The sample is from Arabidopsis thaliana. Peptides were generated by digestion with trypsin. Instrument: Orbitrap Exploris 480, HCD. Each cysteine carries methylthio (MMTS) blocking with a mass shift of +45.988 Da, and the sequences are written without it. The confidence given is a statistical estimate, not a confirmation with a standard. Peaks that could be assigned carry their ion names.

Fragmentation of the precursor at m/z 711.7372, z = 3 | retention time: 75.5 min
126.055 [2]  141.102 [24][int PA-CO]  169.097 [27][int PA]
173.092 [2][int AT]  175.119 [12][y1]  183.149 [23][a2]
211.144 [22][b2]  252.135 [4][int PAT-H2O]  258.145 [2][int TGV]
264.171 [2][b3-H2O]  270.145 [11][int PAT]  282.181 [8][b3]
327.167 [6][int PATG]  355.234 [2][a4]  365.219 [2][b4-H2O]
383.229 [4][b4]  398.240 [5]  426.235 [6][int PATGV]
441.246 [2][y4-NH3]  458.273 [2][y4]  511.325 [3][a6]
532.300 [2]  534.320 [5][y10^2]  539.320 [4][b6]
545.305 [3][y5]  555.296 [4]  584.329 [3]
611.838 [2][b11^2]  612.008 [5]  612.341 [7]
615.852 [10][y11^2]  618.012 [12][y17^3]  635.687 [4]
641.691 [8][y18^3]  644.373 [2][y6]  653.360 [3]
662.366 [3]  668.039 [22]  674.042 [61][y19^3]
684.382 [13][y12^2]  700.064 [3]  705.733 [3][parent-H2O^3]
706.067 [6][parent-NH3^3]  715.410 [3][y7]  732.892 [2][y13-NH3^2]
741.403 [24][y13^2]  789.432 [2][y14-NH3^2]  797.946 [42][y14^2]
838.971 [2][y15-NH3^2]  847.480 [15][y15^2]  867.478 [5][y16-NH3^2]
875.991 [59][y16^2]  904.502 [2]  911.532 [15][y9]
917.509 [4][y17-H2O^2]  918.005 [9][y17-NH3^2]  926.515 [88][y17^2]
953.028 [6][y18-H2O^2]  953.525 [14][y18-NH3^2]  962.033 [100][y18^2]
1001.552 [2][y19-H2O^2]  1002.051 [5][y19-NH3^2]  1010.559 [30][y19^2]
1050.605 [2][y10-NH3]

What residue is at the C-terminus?
Arginine, written R.

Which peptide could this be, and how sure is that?
LPATGVLNHYRPVAVSPSVR
How sure: confident, 99%